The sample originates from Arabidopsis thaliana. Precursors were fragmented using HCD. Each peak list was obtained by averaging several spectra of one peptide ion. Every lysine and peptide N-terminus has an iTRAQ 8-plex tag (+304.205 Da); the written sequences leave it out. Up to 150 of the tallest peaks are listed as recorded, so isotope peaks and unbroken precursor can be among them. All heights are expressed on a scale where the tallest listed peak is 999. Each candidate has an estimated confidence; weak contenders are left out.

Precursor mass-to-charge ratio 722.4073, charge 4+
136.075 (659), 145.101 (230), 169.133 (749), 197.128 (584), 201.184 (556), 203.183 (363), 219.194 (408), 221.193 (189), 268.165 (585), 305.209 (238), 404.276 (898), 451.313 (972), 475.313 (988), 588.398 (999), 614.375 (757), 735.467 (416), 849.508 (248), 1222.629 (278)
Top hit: VALFNSDGNPVAILSDIEIYK
P(correct): 90%
Lower-ranked matches: -
Calculated monoisotopic mass: 2885.6000 Da; Matched intensity: 83%; Bond coverage: 8 of 20; From protein: ATP sulfurylase 1, chloroplastic (APS1, Q9LIK9); Protein positions: 152-172
Peak assignments: 588.398 is b3, 475.313 is b2, 451.313 is y1, 404.276 is b1, 614.375 is y2, 169.133 is PV-CO internal, 136.075 is imm(Y), 268.165 is PVA internal, 197.128 is PV internal, 735.467 is b4, 1222.629 is b9, 849.508 is b5, 305.209 is cleaved tag